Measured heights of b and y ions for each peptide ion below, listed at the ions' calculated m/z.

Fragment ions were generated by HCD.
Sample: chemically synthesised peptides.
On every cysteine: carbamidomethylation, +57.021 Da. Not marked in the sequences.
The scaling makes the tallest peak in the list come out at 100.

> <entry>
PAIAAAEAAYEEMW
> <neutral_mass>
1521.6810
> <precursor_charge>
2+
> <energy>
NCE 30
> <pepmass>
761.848
idx, m/z, norm. int., label
1, 169.097, 11, b(2)+
2, 205.097, 100, y(1)+
3, 282.181, 14, b(3)+
4, 336.138, 34, y(2)+
5, 353.218, 14, b(4)+
6, 424.255, 16, b(5)+
7, 495.293, 13, b(6)+
8, 594.223, 2, y(4)+
9, 624.335, 27, b(7)+
10, 695.372, 31, b(8)+
11, 766.409, 46, b(9)+
12, 929.473, 12, b(10)+
13, 1058.515, 13, b(11)+
14, 1187.558, 15, b(12)+
END

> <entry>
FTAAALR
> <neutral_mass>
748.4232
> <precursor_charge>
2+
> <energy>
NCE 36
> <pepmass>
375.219
idx, m/z, norm. int., label
1, 175.119, 73, y(1)+
2, 249.123, 6, b(2)+
3, 288.203, 9, y(2)+
4, 359.240, 21, y(3)+
5, 430.277, 49, y(4)+
6, 501.314, 100, y(5)+
7, 602.362, 43, y(6)+
END

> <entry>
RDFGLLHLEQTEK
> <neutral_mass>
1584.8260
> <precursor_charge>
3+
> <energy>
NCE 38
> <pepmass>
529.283
idx, m/z, norm. int., label
1, 147.113, 24, y(1)+
2, 272.135, 7, b(2)+
3, 276.155, 5, y(2)+
4, 377.203, 13, y(3)+
5, 419.204, 3, b(3)+
6, 420.230, 58, b(7)++
7, 442.727, 14, y(7)++
8, 476.225, 28, b(4)+
9, 476.772, 17, b(8)++
10, 505.262, 6, y(4)+
11, 541.293, 32, b(9)++
12, 589.309, 53, b(5)+
13, 605.322, 14, b(10)++
14, 634.304, 18, y(5)+
15, 702.393, 100, b(6)+
16, 747.388, 28, y(6)+
17, 839.452, 18, b(7)+
18, 884.447, 9, y(7)+
19, 952.536, 4, b(8)+
20, 1081.579, 4, b(9)+
END

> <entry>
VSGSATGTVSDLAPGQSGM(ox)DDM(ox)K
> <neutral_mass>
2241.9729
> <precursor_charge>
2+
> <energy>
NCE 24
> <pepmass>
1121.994
idx, m/z, norm. int., label
1, 294.148, 4, y(2)+
2, 503.246, 2, b(6)+
3, 661.315, 4, b(8)+
4, 728.259, 4, y(6)+
5, 760.384, 5, b(9)+
6, 815.291, 8, y(7)+
7, 847.416, 1, b(10)+
8, 921.398, 4, y(18)++
9, 962.443, 5, b(11)+
10, 1000.371, 3, y(9)+
11, 1028.943, 3, y(21)++
12, 1072.460, 2, y(22)++
13, 1075.527, 7, b(12)+
14, 1097.424, 100, y(10)+
15, 1146.564, 22, b(13)+
16, 1168.461, 22, y(11)+
17, 1281.545, 5, y(12)+
18, 1396.572, 6, y(13)+
19, 1428.697, 2, b(16)+
20, 1483.604, 16, y(14)+
21, 1582.672, 5, y(15)+
22, 1683.720, 2, y(16)+
23, 1740.741, 4, y(17)+
24, 1841.789, 2, y(18)+
END